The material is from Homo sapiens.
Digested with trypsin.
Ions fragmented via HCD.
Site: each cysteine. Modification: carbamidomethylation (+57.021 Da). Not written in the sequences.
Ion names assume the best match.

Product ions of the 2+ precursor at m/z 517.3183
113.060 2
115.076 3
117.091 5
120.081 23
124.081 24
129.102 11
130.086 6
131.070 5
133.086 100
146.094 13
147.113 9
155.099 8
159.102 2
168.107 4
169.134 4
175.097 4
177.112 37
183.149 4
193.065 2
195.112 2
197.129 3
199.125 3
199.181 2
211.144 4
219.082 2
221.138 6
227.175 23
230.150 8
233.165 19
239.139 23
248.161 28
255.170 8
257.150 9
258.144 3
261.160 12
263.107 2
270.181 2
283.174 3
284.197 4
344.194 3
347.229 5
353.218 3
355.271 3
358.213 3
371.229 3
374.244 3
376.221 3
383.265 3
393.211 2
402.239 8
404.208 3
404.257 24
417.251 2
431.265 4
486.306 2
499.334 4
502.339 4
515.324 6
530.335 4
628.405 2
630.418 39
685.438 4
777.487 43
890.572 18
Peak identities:
mz,ion
147.113,y1 +K
248.161,y2 +T
347.229,y3 +V
630.418,y6 +LLG
777.487,y7 +F
890.572,y8 +L
257.150,b2 +(ac)-TL
129.102,y1-18
130.086,y1-17
230.150,y2-18
239.139,b2-18
376.221,a3
258.144,int(GVT)
270.181,int(LGV)
284.197,int(LLG)
371.229,int(LGVT)
374.244,int(LFL)
383.265,int(LLGV)
431.265,int(FLLG)
120.081,Imm-F
Candidate sequences:
  (ac)-TLFLLGVTK - 99%
Mods: acetylation on the N-terminus
Monoisotopic mass: 1032.6219 Da
Precursor mass error: +0.1 ppm
Bond coverage: 6 of 8
Precursor neutral mass: 1032.622 Da
Order not shown by the fragments: L4-G6